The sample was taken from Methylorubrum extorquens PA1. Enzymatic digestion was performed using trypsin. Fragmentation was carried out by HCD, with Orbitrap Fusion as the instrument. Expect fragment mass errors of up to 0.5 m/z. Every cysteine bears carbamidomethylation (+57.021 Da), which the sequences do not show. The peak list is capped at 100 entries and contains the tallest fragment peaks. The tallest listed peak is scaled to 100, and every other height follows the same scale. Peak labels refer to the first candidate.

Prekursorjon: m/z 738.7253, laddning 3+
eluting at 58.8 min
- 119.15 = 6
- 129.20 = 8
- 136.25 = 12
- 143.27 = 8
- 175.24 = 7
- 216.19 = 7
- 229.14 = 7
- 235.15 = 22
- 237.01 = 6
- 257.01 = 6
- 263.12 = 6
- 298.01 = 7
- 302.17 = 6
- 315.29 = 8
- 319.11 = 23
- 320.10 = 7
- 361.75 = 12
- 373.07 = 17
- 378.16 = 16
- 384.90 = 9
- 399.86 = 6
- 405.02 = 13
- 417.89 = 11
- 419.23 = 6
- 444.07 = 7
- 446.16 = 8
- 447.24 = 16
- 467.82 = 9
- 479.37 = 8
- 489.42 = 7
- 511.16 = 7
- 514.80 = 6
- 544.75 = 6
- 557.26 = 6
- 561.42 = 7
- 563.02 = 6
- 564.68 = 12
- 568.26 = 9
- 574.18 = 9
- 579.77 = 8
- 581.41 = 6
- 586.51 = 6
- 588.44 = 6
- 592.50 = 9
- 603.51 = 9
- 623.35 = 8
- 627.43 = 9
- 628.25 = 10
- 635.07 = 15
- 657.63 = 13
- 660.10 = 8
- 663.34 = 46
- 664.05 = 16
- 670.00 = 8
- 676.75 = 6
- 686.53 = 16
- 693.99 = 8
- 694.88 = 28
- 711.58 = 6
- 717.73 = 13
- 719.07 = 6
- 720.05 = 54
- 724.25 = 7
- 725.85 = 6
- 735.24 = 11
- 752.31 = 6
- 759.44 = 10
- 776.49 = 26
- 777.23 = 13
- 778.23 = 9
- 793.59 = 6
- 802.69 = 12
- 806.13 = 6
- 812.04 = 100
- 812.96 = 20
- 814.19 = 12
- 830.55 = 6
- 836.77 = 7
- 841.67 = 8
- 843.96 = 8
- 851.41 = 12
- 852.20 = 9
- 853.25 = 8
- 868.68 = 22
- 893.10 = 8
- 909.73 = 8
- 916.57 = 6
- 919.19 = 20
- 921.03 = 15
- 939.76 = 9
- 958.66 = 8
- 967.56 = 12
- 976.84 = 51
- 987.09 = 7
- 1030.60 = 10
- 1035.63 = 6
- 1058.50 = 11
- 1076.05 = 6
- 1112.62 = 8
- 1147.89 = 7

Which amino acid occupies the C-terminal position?
It is arginine (R).

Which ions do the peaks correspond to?
136.25: immonium Y
175.24: y(1)
235.15: a(2)
263.12: b(2)
378.16: b(3)
405.02: y(3)
479.37: b(4)
574.18: y(5)-NH3 or b(5)-H2O
592.50: b(5)
635.07: y(12)^2+
657.63: b(12)^2+
663.34: b(6) or y(13)^2+
720.05: y(14)^2+
759.44: y(7)
776.49: b(7) or y(15)^2+
777.23: b(15)^2+
812.04: y(16)^2+
830.55: y(8)
868.68: y(17)^2+
919.19: y(18)^2+
976.84: y(19)^2+
1058.50: y(20)^2+
1112.62: y(11)

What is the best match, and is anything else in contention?
VYDTLAIIGRPNAAPAADTER [almost certain, 99%]

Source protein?
Cell envelope integrity EipB family protein (KEC54_26970, A0AAX3WHH1), residues 189 to 209 (other genes whose proteins hold it: 2).

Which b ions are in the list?
b2, b3, b4, b5, b12 and b15.

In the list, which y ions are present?
y1, y3, y7, y8, y11, y12, y14, y16, y17, y18, y19 and y20.